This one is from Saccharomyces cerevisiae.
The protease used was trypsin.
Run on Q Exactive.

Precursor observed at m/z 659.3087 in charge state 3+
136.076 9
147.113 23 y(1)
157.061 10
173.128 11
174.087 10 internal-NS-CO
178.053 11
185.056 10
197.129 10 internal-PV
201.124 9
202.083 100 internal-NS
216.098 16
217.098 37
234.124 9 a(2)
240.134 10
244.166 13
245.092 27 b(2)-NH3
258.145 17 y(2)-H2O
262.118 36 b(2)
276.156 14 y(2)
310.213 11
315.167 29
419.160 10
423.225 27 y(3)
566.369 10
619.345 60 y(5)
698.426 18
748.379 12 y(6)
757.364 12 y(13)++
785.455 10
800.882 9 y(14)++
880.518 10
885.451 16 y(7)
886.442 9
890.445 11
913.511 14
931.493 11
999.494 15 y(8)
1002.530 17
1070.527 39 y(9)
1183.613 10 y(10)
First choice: FNNSSNEIANHEPVFEK
Estimated confidence: very strong, 99%
Precursor mass error: -1.5 ppm
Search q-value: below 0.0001